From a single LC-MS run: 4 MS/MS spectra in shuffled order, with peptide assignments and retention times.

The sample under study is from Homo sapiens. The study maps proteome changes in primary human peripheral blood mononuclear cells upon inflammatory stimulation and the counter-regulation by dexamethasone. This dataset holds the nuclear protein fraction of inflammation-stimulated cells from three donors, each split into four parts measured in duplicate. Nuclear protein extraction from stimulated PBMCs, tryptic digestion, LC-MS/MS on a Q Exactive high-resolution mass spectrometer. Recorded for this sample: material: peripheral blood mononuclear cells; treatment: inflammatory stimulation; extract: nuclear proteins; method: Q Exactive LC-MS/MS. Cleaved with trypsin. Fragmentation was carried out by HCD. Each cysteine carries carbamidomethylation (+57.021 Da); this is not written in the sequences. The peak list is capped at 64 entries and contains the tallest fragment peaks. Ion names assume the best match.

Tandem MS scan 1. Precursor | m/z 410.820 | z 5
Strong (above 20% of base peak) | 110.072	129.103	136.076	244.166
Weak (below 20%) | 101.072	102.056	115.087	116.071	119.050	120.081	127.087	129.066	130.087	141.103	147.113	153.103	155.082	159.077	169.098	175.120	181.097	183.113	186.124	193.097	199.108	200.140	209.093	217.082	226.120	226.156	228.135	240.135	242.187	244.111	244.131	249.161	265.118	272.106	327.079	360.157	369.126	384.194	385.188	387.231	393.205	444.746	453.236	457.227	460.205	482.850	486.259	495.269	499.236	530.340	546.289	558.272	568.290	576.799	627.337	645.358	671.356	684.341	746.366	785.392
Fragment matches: y1 +K at 147.113, y2 +P at 244.166, y6 at 645.358, y7^2 +K at 387.231, y8^2 +D at 444.746, y9^2 +T at 495.269, y10^2 +Y at 576.799, b5 at 558.272, b6 +I at 671.356, b7 +N at 785.392, b7^2 at 393.205, y1-H2O at 129.103, y1-NH3 at 130.087, y2-H2O at 226.156, y9-H2O^2 at 486.259, y10-NH3^2 at 568.290, internal TDKD at 460.205, immonium Y at 136.076
Potential peptides:
* [+43.0058]-TGKPMINLYTDKDTGKPK	99%
Eluted at 6.6 min

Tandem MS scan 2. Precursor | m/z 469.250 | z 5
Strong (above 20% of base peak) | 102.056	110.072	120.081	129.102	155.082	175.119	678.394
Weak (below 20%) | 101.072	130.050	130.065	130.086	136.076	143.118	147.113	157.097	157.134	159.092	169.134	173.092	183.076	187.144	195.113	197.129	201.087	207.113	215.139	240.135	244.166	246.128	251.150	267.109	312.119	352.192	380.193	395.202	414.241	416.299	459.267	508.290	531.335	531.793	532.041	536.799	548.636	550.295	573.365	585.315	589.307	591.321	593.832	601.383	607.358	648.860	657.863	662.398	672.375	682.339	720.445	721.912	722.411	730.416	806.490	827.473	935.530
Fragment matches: y1 +K at 147.113, y3 +RL at 416.299, y5 +FD at 678.394, y6 +K at 806.490, y7 +E at 935.530, y8^2 +H at 536.799, y10^2 +EL at 657.863, y11^2 +K at 721.912, y14^3 +EAE at 591.321, b2 +EA at 201.087, y1-H2O at 129.102, y1-NH3 at 130.086, y7-H2O^2 at 459.267, y10-H2O^2 at 648.860, b2-H2O at 183.076, b3-H2O at 312.119, b6-H2O at 682.339, a1 at 102.056, a2 at 173.092, internal ELH at 380.193, internal HEK at 395.202, internal KELH at 508.290, immonium H at 110.072, immonium F at 120.081, y11^2 isotope at 722.411
Potential peptides:
* EAELKEAEKELHEKFDRLK	90%
Eluted at 81.9 min

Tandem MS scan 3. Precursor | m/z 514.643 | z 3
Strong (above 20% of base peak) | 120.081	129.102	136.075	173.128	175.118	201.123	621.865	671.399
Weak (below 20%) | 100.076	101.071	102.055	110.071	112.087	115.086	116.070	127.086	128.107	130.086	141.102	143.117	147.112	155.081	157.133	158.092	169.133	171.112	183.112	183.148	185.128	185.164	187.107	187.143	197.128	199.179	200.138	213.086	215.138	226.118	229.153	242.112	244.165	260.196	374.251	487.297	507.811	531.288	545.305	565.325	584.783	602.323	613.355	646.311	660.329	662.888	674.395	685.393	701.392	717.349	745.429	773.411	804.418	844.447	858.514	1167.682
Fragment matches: y1 +R at 175.118, y3 +AK at 374.251, y6 +SNV at 674.395, y7 +A at 745.429, y8 +L at 858.514, y9^2 +R at 507.811, y10^2 +D at 565.325, y11^2 +L at 621.865, y12^2 +V at 671.399, b2 +SL at 201.123, y1-NH3 at 158.092, y11-NH3^2 at 613.355, y12-NH3^2 at 662.888, b2-H2O at 183.112, a2 at 173.128, internal VA-CO at 143.117, internal LA-CO at 157.133, internal VA at 171.112, internal LA at 185.128, internal AK at 200.138, immonium R-NH3 at 112.087
Potential peptides:
* SLVLDRLASNVAKR	99%
Eluted at 60.5 min

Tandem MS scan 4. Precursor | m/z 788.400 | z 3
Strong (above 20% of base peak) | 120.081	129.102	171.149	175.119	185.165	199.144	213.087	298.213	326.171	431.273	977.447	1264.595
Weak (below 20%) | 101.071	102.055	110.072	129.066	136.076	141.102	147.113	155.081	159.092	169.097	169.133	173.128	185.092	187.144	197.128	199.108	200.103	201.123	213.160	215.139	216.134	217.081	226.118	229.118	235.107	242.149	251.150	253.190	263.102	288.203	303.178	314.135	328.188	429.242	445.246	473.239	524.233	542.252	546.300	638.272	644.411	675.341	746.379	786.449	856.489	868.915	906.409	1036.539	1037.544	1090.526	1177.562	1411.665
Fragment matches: y1 +R at 175.119, y2 +Q at 303.178, y3 +K at 431.273, y4 +D at 546.300, y5 +E at 675.341, y6 +A at 746.379, y7 +C at 906.409, y8 +A at 977.447, y9 +I at 1090.526, y10 +S at 1177.562, y11 +S at 1264.595, y12 +F at 1411.665, y15^2 +PDL at 868.915, b2 +VV at 199.144, b3 +V at 298.213, a2 at 171.149, internal SI-CO at 173.128, internal PD-CO at 185.092, internal VI-CO at 185.165, internal TP at 199.108, internal SI at 201.123, internal PD at 213.087, internal VI at 213.160, internal DT at 217.081, internal ID at 229.118, internal FS at 235.107, internal DTP at 314.135, internal PDL at 326.171, internal VID at 328.188, internal PDLF at 473.239, immonium Q at 101.071, immonium E at 102.055, immonium F at 120.081
Potential peptides:
* VVVIDTPDLFSSIACAEDKQR	99%
Eluted at 183.7 min